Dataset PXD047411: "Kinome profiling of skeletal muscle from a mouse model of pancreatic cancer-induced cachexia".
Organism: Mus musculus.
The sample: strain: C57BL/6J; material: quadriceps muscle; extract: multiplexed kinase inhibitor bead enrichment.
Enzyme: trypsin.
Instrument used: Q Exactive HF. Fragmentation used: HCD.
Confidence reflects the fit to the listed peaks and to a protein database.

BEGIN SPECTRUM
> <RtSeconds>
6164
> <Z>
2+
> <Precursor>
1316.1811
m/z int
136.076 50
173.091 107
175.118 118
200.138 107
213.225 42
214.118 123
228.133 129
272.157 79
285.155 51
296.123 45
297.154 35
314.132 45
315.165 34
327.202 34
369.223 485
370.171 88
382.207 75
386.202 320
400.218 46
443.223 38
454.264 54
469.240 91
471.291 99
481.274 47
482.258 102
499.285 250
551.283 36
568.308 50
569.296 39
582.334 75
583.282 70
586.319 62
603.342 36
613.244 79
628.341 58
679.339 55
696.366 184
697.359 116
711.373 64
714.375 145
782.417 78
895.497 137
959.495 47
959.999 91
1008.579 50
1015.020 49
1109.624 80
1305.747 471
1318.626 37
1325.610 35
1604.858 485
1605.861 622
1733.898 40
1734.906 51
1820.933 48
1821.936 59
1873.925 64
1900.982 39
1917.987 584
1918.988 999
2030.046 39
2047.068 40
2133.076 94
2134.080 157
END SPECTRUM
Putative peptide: TAVNISQPSEPSDPVTILAENVPPR
Confidence: almost certain
PTMs: none
Monoisotopic mass: 2630.3552 Da
Intensity explained: 87%
Bonds covered: 18 of 24
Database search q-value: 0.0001
Organism: Mus musculus
Annotated peaks: [(173.091, "b2"), (175.118, "y1"), (200.138, "int. NI-28"), (214.118, "int. VN"), (228.133, "int. NI"), (272.157, "b3"), (285.155, "int. AVN"), (296.123, "int. PSE-18"), (297.154, "int. NIS-18"), (314.132, "int. PSE"), (315.165, "int. NIS"), (327.202, "int. VNI"), (369.223, "y3"), (386.202, "b4"), (443.223, "int. NISQ"), (471.291, "a5"), (481.274, "b5-18"), (482.258, "b5-17"), (499.285, "b5"), (568.308, "b6-18"), (569.296, "b6-17"), (582.334, "y5"), (586.319, "b6"), (613.244, "int. PSEPSD"), (696.366, "b7-18"), (711.373, "y6"), (714.375, "b7"), (782.417, "y7"), (895.497, "y8"), (959.495, "y18^2+"), (959.999, "y18^2+ isotope"), (1008.579, "y9"), (1015.020, "y19-17^2+"), (1109.624, "y10"), (1305.747, "y12"), (1604.858, "y15"), (1605.861, "y15 isotope"), (1733.898, "y16"), (1734.906, "y16 isotope"), (1820.933, "y17"), (1821.936, "y17 isotope"), (1917.987, "y18"), (1918.988, "y18 isotope"), (2133.076, "y20"), (2134.080, "y20 isotope")]